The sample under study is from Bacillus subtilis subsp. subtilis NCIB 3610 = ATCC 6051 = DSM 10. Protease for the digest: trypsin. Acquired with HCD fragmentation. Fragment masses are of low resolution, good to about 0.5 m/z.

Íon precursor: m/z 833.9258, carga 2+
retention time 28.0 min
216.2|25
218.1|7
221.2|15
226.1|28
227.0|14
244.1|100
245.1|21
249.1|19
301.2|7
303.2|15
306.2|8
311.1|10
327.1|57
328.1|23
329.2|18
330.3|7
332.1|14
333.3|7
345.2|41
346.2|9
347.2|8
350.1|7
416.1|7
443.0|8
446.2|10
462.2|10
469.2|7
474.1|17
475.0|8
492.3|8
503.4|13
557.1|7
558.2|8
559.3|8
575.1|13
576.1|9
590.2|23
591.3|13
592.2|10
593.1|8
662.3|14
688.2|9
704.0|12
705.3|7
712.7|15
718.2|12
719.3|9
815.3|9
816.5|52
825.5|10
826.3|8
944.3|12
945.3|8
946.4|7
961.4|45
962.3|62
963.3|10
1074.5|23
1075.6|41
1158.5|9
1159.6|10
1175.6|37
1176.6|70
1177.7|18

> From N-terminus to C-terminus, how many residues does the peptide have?
Residues: 14.

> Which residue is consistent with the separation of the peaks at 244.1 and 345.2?
Observed 101.1, residue mass 101.0, matched to threonine (T).

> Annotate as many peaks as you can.
y2 +RK 303.2, y3 +I 416.1, y4 +S 503.4, y5 +S 590.2, y8 +ENQ 961.4, y9 +I 1074.5, y10 +T 1175.6, b2 +NE 244.1, b3 +T 345.2, b4 +F 492.3, y10-NH3 1158.5, b2-H2O 226.1, b3-H2O 327.1, b4-H2O 474.1, a2 216.2

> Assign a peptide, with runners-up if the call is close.
1) NETFTIENQSSIRK | near certain